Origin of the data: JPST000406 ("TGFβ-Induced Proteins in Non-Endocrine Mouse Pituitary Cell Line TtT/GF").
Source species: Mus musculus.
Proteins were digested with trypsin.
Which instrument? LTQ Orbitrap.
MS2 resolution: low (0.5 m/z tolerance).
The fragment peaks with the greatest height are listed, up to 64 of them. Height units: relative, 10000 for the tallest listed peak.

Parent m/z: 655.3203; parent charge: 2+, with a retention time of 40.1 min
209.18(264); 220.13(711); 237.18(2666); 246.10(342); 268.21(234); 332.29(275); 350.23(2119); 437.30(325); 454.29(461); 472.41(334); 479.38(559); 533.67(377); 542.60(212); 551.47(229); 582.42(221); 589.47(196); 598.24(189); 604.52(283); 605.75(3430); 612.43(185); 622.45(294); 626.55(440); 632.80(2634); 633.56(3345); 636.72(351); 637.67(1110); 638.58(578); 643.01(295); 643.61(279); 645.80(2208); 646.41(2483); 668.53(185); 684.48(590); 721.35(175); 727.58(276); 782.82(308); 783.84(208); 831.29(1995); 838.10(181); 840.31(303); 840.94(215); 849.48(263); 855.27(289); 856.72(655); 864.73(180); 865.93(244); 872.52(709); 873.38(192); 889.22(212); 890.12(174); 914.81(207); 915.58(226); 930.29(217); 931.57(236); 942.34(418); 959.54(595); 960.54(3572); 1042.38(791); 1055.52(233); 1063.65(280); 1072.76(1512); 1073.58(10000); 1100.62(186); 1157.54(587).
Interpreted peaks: 268.21 [y2+ +DK(+6)], 454.29 [y4+ +GE], 684.48 [y6+ +TE], 831.29 [y7+ +F], 960.54 [y8+ +E], 1073.58 [y9+ +I], 605.75 [y10++ +H], 237.18 [b2+ +VH], 350.23 [b3+ +I], 479.38 [b4+ +E], 626.55 [b5+ +F], 727.58 [b6+ +T], 1157.54 [b10+], 437.30 [y4-NH3+], 1055.52 [y9-H2O+], 332.29 [b3-H2O+], 209.18 [a2+], 646.41 [parent-H2O++]
Best candidate: VHIEFTEGEDK(+6) [confident, 99%]
Modifications: a heavy SILAC label on K11
Chemical formula: C51[13C]6H86N14O21
Theoretical neutral mass: 1308.6293 Da
Mass error: -2.5 ppm
Protein match: Vigilin (Hdlbp, Q8VDJ3)
Organism: Mus musculus
Order taken from the database: G8-E9